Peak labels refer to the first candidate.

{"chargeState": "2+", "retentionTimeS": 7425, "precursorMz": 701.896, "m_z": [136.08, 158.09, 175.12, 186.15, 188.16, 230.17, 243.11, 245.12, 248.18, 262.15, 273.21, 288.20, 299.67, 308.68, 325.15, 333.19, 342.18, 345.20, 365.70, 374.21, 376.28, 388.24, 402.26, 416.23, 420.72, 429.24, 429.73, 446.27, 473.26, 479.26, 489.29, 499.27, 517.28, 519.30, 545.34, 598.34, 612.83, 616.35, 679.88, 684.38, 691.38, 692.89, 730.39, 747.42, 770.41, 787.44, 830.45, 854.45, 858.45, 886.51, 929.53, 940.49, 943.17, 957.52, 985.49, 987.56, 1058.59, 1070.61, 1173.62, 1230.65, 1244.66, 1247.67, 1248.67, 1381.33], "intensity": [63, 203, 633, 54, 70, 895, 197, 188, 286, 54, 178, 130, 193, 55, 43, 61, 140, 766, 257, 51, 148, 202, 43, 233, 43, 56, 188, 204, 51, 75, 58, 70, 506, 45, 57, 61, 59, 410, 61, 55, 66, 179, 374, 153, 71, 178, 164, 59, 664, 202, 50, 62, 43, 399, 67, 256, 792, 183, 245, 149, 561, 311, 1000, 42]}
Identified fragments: y1 at 175.12, y2 at 262.15, y3 at 333.19, y4 at 446.27, y5 at 545.34, y7 at 787.44, y8 at 886.51, y9 at 987.56, y10 at 1058.59, b1 at 345.20, b2 at 416.23, b3 at 517.28, b4 at 616.35, b5 at 730.39, b6 at 858.45, b7 at 957.52, b8 at 1070.61, y1-NH3 at 158.09, y2-NH3 at 245.12, y4-NH3 at 429.24, y7-NH3 at 770.41, b3-H2O at 499.27, b4-H2O at 598.34, b7-NH3 at 940.49, a2 at 388.24, a3 at 489.29, a6 at 830.45, a7 at 929.53, parent-H2O^2 at 692.89, int. NQ at 243.11, int. VNQ at 342.18, tag ion at 230.17
Peptide call: [TMT6plex]-DATVNQVLASR
Match confidence: firm, 99%
Calculated mass: 1401.7779 Da; Explained intensity: 64%; Bond coverage: 10 of 10; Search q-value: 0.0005; Organism: Homo sapiens; Termini: one end was not made by the enzyme; Order taken from the database: none

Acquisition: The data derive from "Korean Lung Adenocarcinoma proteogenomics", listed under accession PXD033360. Origin (species): Homo sapiens. Protease: trypsin. Spectra were acquired by HCD fragmentation; the instrument was Q Exactive.